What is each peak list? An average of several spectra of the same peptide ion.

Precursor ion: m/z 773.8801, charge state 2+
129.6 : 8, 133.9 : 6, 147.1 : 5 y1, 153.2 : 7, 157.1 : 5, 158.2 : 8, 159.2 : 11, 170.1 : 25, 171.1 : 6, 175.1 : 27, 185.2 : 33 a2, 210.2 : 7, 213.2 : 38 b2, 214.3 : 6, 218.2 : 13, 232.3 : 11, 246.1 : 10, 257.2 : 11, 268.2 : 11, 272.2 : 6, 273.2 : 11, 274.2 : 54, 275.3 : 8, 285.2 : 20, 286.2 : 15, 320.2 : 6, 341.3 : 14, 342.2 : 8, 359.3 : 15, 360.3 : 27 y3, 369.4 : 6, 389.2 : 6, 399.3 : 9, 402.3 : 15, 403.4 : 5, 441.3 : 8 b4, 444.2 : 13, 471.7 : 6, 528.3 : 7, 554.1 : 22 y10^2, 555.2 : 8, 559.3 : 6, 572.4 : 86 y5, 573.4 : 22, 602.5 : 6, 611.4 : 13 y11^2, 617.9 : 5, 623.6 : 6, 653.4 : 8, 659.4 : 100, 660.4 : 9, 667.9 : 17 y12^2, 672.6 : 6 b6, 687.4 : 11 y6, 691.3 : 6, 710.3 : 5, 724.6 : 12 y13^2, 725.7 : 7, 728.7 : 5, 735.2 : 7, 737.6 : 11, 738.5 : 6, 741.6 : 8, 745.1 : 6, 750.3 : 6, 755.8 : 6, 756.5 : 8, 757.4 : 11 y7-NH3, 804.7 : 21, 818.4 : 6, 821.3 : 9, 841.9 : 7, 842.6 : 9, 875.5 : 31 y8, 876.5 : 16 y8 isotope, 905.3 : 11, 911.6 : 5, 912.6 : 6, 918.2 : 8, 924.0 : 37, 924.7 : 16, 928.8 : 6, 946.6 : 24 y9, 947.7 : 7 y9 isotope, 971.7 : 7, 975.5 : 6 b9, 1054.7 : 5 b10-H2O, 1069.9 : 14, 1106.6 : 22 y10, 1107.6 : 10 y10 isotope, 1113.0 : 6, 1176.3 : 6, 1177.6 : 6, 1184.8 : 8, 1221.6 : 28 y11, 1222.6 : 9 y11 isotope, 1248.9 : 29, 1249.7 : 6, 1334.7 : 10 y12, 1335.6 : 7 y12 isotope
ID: VLLDC[Carbamidomethyl]ATSDPDGRK [99%]
Chemical formula: C63H107N19O24S
Matched intensity: 35%
Cleavages seen: 10 of 13

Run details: Sampled organism(s): Zea mays. Fragmented by HCD. Fragment m/z values are accurate only to about 0.5.